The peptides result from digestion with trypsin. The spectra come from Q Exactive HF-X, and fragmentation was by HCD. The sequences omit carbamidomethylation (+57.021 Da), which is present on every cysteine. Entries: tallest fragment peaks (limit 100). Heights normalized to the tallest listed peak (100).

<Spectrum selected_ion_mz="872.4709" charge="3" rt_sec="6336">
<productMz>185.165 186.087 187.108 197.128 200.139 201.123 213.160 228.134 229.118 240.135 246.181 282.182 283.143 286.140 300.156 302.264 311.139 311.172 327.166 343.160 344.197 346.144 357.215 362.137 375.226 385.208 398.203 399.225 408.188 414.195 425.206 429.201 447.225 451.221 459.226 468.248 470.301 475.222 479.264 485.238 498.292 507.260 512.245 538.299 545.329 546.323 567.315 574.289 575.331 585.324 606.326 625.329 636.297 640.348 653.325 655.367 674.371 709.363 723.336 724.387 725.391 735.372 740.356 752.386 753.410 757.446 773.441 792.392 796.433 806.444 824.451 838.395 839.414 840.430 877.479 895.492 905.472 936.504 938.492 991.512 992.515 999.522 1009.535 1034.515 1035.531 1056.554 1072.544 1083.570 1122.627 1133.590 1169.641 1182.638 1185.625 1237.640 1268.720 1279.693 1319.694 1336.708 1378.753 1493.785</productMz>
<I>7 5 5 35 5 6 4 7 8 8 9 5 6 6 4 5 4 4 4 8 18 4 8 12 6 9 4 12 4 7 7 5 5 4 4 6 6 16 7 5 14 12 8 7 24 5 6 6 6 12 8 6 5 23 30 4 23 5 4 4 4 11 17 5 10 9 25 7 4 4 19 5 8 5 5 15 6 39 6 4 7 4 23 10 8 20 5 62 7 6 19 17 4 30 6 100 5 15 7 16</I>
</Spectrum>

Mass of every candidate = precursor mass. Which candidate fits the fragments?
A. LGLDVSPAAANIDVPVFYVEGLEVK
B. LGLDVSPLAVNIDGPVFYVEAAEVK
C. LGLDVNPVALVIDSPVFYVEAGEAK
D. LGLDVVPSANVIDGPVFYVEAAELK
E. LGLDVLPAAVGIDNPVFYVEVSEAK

Option A. How many b and y ions match? 21 for A, 5 for B, 3 for C, 2 for D and 2 for E.

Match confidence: very high
Assignments: 186.087 = int AN | 187.108 = int VS | 197.128 = int VP | 200.139 = int NI-CO | 201.123 = int LD-CO | 228.134 = int NI | 229.118 = int LD | 240.135 = int PAA | 246.181 = y2 | 283.143 = int FY-CO | 286.140 = int GLD | 300.156 = int EGL | 311.139 = int FY | 311.172 = int PAAA | 327.166 = int SPAA | 343.160 = int NID | 344.197 = int PVF | 357.215 = y3-H2O | 375.226 = y3 | 385.208 = int GLDV | 399.225 = b4 | 414.195 = int ANID | 470.301 = y4-H2O | 498.292 = b5 | 507.260 = int PVFY | 538.299 = int PAAANI | 545.329 = y5 | 567.315 = b6-H2O | 585.324 = b6 | 606.326 = int PVFYV | 640.348 = y11++ | 674.371 = y6 | 735.372 = int PVFYVE | 753.410 = b8 | 773.441 = y7 | 806.444 = b9-H2O | 824.451 = b9 | 877.479 = b10-H2O | 895.492 = b10 | 936.504 = y8 | 991.512 = b11-H2O | 992.515 = b11-NH3 | 1009.535 = b11 | 1083.570 = y9 | 1182.638 = y10 | 1237.640 = b13 | 1279.693 = y11 | 1319.694 = b14-NH3 | 1336.708 = b14 | 1378.753 = y12 | 1493.785 = y13